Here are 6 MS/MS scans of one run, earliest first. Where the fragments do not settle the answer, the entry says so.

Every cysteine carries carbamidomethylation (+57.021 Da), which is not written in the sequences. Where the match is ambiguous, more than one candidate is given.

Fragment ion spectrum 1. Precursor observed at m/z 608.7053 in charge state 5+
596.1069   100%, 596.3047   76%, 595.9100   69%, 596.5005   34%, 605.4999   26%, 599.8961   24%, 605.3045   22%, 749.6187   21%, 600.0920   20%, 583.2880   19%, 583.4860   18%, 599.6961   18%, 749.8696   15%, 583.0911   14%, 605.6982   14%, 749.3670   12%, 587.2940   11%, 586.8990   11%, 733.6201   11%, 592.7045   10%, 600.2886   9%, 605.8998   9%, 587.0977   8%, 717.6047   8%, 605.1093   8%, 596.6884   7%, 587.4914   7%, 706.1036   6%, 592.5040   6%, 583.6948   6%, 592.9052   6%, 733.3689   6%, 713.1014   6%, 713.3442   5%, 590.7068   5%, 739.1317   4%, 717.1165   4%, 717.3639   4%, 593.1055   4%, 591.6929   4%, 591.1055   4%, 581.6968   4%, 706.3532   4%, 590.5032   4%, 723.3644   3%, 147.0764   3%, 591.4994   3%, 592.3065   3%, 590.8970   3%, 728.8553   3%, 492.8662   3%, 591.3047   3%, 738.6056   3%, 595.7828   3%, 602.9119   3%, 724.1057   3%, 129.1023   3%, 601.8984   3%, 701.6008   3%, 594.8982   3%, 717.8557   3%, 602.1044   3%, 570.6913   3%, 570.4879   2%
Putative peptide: unidentified

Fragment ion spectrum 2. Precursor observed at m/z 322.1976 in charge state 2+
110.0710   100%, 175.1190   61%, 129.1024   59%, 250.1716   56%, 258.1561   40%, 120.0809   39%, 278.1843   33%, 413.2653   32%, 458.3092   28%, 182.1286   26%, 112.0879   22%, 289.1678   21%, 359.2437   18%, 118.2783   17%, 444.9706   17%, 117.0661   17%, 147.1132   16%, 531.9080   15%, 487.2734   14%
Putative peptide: none found

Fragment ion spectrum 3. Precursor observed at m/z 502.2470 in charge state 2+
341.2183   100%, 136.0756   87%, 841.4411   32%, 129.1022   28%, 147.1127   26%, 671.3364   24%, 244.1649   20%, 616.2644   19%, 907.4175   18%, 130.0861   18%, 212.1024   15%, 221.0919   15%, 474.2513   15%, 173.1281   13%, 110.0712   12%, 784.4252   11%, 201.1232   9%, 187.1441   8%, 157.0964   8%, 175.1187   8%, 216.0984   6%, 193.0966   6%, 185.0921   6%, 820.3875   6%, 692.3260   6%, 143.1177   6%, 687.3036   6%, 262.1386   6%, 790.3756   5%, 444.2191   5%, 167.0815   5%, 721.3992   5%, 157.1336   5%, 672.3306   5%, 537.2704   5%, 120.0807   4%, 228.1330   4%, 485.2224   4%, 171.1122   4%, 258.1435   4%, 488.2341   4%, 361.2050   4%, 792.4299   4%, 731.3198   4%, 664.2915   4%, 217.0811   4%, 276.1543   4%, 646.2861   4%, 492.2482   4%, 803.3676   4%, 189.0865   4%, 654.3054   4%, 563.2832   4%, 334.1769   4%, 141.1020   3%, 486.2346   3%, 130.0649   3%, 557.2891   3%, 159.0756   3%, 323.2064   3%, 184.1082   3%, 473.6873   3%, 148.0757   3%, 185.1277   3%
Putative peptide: unassigned

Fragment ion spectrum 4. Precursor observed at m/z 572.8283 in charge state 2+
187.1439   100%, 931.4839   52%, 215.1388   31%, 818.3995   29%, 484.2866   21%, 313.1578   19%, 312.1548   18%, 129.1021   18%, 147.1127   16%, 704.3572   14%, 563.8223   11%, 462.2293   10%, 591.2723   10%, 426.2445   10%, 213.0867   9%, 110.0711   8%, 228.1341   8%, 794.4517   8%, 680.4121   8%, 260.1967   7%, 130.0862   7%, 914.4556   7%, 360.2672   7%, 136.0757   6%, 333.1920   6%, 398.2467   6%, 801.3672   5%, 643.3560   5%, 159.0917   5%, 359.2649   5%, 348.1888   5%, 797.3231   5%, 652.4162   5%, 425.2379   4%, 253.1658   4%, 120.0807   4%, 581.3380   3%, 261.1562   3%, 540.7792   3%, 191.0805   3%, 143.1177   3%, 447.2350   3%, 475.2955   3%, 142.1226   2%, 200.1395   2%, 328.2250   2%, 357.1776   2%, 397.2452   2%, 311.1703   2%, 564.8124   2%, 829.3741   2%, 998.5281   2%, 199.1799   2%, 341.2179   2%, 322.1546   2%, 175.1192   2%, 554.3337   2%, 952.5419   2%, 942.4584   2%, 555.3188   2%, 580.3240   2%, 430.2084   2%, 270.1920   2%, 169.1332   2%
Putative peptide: QVSKHAFSLK
Assignment confidence: 45%
Also possible: RLLDTVWNK (20%)
What each peak is, taking the likeliest candidate: Imm-H = 110.0711; Imm-F = 120.0807; y1-H2O = 129.1021; y1-NH3 = 130.0862; y1 = 147.1127; a2 = 200.1395; b2 = 228.1341; y2 = 260.1967; parent-H2O++ = 563.8223; b5 = 580.3240

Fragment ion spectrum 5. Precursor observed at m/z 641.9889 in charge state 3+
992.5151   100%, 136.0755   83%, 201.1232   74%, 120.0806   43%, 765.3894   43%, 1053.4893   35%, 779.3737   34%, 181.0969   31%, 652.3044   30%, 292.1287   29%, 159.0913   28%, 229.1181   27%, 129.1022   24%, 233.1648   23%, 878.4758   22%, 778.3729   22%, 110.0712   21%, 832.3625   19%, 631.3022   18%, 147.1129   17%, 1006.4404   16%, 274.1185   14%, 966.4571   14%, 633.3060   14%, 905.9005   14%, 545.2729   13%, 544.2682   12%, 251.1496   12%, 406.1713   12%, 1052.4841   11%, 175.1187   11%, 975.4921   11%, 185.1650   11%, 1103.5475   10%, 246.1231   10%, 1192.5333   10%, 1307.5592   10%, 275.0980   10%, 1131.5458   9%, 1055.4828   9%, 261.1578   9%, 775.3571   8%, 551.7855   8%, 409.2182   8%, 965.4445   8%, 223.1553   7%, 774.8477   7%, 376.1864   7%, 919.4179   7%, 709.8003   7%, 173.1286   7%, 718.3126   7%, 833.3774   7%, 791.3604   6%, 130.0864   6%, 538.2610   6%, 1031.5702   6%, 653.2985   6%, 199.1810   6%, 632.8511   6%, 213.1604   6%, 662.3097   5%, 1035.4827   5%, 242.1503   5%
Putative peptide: IDSKDSASELLGLDFGEK
Assignment confidence: 60%
Also possible: none close
What each peak is: Imm-F = 120.0806; y1-H2O = 129.1022; y1-NH3 = 130.0864; y1 = 147.1129; a2 = 201.1232; b2 = 229.1181; y10-H2O++ = 551.7855; y7 = 765.3894; y8 = 878.4758; y10-NH3 = 1103.5475
Looks chimeric with: IFDLQDWSQEDERDK [z=3] - b2 = 261.1578; b3 = 376.1864; y5 = 662.3097; y7 = 919.4179; y8 = 1006.4404

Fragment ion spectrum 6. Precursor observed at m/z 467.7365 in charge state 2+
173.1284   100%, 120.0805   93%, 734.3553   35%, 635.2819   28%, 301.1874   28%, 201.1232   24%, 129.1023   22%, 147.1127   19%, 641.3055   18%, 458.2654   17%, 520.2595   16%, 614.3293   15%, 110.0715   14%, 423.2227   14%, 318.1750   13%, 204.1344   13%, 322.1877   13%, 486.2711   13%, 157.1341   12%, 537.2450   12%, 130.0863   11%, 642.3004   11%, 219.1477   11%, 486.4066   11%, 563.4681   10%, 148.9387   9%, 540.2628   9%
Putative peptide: LSVDCVNK
Assignment confidence: 85%
Also possible: none close
Precursor error: -0.6 ppm
What each peak is: y1-H2O = 129.1023; y1-NH3 = 130.0863; y1 = 147.1127; a2 = 173.1284; b2 = 201.1232; y4 = 520.2595; y5 = 635.2819; y6 = 734.3553

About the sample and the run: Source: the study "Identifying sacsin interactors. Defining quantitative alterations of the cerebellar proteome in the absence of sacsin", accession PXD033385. Species in the dataset: Homo sapiens and Mus musculus. The sample: strain: C57BL/6; material: cerebellum; genotype: wild type; extract: whole tissue lysate (8 M urea); method: Orbitrap Exploris 480. The proteins had been digested by trypsin. Fragmented by HCD.